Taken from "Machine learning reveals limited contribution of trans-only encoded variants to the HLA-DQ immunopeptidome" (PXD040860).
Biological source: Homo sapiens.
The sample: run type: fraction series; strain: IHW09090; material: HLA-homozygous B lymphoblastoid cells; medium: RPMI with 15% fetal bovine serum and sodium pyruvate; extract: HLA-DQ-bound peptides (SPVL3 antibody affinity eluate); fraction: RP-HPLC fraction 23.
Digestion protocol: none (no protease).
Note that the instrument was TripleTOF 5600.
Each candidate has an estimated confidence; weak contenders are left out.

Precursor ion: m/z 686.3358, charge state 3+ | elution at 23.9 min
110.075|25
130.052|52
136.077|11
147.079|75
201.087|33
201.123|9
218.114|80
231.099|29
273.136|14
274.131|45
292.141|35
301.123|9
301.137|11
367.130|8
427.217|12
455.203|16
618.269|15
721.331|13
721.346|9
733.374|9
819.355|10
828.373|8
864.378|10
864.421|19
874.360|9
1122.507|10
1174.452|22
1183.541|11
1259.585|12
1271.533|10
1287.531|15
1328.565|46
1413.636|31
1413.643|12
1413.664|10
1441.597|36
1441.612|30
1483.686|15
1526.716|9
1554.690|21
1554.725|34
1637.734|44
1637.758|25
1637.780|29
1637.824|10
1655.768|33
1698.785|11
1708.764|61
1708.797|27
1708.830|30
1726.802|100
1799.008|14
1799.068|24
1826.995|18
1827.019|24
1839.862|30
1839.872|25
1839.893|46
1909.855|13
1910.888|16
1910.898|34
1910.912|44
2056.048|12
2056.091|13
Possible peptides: {"GPHYYTWGDHGGIITAIAQ": "99%"}
PTMs: none
Elemental formula: C95H133N25O27
Error: +2.6 ppm
Intensity explained: 51%
Bonds covered: 11 of 18
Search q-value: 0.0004
Protein match: Sortilin-related receptor (SORL1, Q92673)
Protein positions: 536-554
Organism: Homo sapiens
Neutral mass: 2055.986 Da
Residues whose order the peaks leave open: G1-H3, T6-G11
Interpreted peaks: 130.052 = y1-NH3; 136.077 = imm(Y); 147.079 = y1; 201.087 = y2-NH3; 218.114 = y2; 274.131 = b3-H2O; 292.141 = b3; 455.203 = b4; 618.269 = b5; 721.331 = b13++; 828.373 = b15++; 1271.533 = b11; 1328.565 = b12; 1413.636 = a13; 1441.612 = b13; 1526.716 = a14; 1554.725 = b14; 1637.758 = b15-H2O; 1655.768 = b15; 1708.797 = b16-H2O; 1726.802 = b16; 1839.872 = b17; 1910.912 = b18